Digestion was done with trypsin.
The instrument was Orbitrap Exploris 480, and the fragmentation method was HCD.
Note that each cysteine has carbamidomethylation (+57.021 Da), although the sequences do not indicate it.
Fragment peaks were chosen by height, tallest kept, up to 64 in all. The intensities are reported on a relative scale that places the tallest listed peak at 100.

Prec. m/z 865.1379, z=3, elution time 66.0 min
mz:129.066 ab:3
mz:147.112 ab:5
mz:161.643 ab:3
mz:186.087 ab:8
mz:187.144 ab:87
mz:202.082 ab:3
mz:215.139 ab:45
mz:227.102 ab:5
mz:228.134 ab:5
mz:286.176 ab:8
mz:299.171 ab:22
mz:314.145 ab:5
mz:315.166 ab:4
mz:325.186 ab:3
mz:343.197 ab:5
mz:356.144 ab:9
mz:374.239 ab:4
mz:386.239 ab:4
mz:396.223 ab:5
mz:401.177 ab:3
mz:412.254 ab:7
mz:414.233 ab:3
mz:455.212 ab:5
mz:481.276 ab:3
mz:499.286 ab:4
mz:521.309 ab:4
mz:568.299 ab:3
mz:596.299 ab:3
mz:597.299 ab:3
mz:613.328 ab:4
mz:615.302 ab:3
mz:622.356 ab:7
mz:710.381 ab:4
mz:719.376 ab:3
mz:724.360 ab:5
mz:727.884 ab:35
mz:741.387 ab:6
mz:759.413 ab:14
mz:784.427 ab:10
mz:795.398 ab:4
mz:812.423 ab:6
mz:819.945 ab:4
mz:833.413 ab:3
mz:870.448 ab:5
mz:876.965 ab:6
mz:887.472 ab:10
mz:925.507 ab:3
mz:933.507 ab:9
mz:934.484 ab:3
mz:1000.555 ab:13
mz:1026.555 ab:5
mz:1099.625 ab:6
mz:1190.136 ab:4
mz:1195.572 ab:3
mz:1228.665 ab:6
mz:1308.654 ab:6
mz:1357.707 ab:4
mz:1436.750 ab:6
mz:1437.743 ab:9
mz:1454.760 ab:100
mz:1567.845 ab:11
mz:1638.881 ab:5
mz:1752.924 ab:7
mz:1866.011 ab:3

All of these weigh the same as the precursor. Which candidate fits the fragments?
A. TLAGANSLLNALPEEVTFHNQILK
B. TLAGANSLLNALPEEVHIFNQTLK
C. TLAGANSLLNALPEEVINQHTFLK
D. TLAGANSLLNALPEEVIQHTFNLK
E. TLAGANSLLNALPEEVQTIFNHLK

D fits best. Matched b and y ions per candidate: 23 for A, 22 for B, 23 for C, 27 for D and 22 for E.

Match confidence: almost certain, 99%
Peak identities: 129.066 = int. AG, 147.112 = y1+, 186.087 = int. AN, 187.144 = a2+, 202.082 = int. NS, 215.139 = b2+, 227.102 = int. PE, 228.134 = int. LN, 286.176 = b3+, 299.171 = int. LNA, 314.145 = int. AGAN, 315.166 = int. NSL, 325.186 = b4-H2O+, 343.197 = b4+, 356.144 = int. PEE, 374.239 = y3+, 386.239 = a5+, 396.223 = b5-H2O+, 412.254 = int. LLNA, 414.233 = b5+, 455.212 = int. PEEV, 521.309 = y4+, 568.299 = int. PEEVI, 597.299 = b7-H2O+, 615.302 = b7+, 622.356 = y5+, 710.381 = b8-H2O+, 719.376 = y12-NH3++, 727.884 = y12++, 759.413 = y6+, 784.427 = y13++, 819.945 = y14++, 870.448 = y7-NH3+, 876.965 = y15++, 887.472 = y7+, 933.507 = y16++, 1000.555 = y8+, 1026.555 = b11+, 1099.625 = y9+, 1190.136 = y22++, 1228.665 = y10+, 1357.707 = y11+, 1436.750 = y12-H2O+, 1437.743 = y12-NH3+, 1454.760 = y12+, 1567.845 = y13+, 1638.881 = y14+, 1752.924 = y15+, 1866.011 = y16+